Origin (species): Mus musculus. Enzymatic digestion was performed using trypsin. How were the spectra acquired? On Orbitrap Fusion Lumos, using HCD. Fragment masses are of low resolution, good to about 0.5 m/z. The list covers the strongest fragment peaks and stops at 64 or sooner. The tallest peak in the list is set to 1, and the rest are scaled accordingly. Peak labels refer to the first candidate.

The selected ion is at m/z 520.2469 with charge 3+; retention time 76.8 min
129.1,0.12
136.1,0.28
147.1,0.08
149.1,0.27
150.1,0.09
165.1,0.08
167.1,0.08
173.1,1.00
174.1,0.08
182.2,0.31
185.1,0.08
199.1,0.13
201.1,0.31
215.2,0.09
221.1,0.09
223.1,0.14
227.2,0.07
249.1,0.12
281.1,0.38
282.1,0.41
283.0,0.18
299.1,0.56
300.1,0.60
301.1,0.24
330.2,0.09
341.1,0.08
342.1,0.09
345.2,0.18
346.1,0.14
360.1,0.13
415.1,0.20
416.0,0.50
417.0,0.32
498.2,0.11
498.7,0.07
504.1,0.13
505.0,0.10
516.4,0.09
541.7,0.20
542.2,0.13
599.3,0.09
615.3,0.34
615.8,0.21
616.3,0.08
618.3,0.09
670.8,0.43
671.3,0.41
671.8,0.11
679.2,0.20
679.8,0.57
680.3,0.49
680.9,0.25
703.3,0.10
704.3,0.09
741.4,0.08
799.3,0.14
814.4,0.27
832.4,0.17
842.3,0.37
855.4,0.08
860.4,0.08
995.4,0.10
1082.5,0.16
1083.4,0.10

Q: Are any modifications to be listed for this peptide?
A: No modification to report.

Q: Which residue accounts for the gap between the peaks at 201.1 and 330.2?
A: gap=129.1; residue=glutamate (E); residue mass=129.0

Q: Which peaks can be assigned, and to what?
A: 147.1 [y1 +K], 345.2 [y3 +PT], 703.3 [y6 +DDK], 832.4 [y7 +E], 995.4 [y8 +Y], 498.2 [y8 2+], 1082.5 [y9 +S], 541.7 [y9 2+], 615.3 [y10 2+ +F], 679.8 [y11 2+ +E], 201.1 [b2 +SL], 330.2 [b3 +E], 129.1 [y1-H2O], 173.1 [a2], 136.1 [imm Y], 1083.4 [y9 iso1]

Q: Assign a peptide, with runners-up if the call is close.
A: SLEFSYEDDKPTK (prob. 99%)

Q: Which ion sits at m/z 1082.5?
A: m/z 1082.5 corresponds to y9, i.e. the last 9 residues (SYEDDKPTK), charge 1+.